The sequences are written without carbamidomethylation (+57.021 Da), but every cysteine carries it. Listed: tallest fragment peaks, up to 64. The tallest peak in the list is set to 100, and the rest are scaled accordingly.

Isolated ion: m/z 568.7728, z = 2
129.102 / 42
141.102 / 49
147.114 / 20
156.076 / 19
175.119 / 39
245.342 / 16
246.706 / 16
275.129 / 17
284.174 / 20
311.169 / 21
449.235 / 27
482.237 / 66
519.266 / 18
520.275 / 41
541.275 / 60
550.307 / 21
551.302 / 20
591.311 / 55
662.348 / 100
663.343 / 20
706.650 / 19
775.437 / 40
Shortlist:
- GGSCLAAAHHR [99%]
Formula: C45H73N19O14S
Theoretical neutral mass: 1135.5305 Da
Backbone bonds with an ion: 6 of 10
Protein: Dehydrodolichyl diphosphate synthase complex subunit NUS1 (NUS1, Q96E22)
Protein positions: 74-84
Measured neutral mass: 1135.531 Da
Residues the ladder does not order: G1-C4
What each peak is:
175.12 y1
449.24 y3
520.28 y4
591.31 y5
662.35 y6
775.44 y7

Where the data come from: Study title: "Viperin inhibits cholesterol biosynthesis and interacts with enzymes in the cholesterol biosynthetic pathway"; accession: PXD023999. Origin (species): Homo sapiens. Sample conditions: strain: HEK293T; material: cells; genotype: 3x-FLAG-viperin overexpression; treatment: anti-FLAG pull-down; extract: anti-FLAG immunoprecipitation. For digestion, trypsin was used. Spectra were recorded on Orbitrap Fusion using HCD fragmentation.